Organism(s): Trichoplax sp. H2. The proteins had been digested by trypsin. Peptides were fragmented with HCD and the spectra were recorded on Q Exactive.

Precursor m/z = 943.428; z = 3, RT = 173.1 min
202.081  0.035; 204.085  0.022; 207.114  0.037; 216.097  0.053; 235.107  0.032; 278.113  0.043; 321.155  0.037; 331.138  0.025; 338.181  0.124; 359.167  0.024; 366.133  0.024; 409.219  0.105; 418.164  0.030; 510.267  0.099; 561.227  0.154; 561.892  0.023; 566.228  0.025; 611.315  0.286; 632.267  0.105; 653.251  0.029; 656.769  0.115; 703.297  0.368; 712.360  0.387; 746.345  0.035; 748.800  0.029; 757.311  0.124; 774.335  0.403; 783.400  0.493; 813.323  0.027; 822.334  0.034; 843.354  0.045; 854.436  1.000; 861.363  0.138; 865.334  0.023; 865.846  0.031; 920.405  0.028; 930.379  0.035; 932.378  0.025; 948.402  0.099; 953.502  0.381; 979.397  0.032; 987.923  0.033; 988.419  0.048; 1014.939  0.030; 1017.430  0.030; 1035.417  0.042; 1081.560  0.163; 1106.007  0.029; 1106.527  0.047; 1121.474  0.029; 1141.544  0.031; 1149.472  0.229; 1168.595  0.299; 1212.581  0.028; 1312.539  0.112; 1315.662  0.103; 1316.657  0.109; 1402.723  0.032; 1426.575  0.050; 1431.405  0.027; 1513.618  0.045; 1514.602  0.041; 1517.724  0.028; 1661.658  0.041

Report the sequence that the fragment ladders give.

The 3+ precursor at m/z 943.428 corresponds to a neutral mass of 2827.262 Da.

y ladder, starting at 19.018 for water plus a proton, read from the C-terminus:
y2 338.181: +319.163 = a gap that fits R + Y (order open)
y3 409.219: +71.038 = A
y4 510.267: +101.048 = T
y5 611.315: +101.048 = T
y6 712.360: +101.045 = T
y7 783.400: +71.040 = A
y8 854.436: +71.036 = A
y9 953.502: +99.066 = V
y10 1081.560: +128.058 = Q
y11 1168.595: +87.035 = S
y12 1315.662: +147.067 = F
Remaining mass between the last y ion and MH+: 1512.61 = a gap that this step does not resolve

In the b series, reading runs from the N-terminus and begins at a proton (1.007):
b 359.167: +358.160 = a gap that this step does not resolve
b 561.227: +202.060 = a gap that fits A + M, or D + S (order open)
b 632.267: +71.040 = A
b 703.297: +71.030 = A
b 774.335: +71.038 = A
b 861.363: +87.028 = S
b 948.402: +87.039 = S
b 1149.472: +201.070 = a gap that fits N + S (order open)
b 1312.539: +163.067 = Y
b 1426.575: +114.036 = N
b 1513.618: +87.043 = S

These singly charged ions give only part of the sequence: [gap 358.160][gap 202.060]AAASS[gap 201.070]YNSFSQVAATTTA[gap 319.163].

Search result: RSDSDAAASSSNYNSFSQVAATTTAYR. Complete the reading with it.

RSD accounts for the 358.160 gap (calc. 358.160).
SD accounts for the 202.060 gap (calc. 202.059).
SN accounts for the 201.070 gap (calc. 201.075).
YR accounts for the 319.163 gap (calc. 319.164).
Whole peptide: calculated 2827.265 Da, measured 2827.262.

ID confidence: 99%
Fragment annotation: {"int. SN": 202.081, "int. SF-CO": 207.114, "int. SQ": 216.097, "int. SF": 235.107, "int. NY": 278.113, "y2-NH3": 321.155, "y2": 338.181, "b3": 359.167, "y3": 409.219, "y4": 510.267, "b5": 561.227, "y5": 611.315, "b6": 632.267, "b13++": 656.769, "b7": 703.297, "y6": 712.360, "a8": 746.345, "b15-NH3++": 748.800, "b15++": 757.311, "b8": 774.335, "y7": 783.400, "b16-NH3++": 822.334, "b9-H2O": 843.354, "y8": 854.436, "b9": 861.363, "b17-NH3++": 865.846, "a10": 920.405, "b10-H2O": 930.379, "b10": 948.402, "y9": 953.502, "b19++": 987.923, "b19++ iso1": 988.419, "b20-NH3++": 1014.939, "b11-H2O": 1017.430, "y10": 1081.560, "a12": 1121.474, "b12": 1149.472, "y11": 1168.595, "b13": 1312.539, "y12": 1315.662, "y12 iso1": 1316.657, "b14": 1426.575, "b15": 1513.618}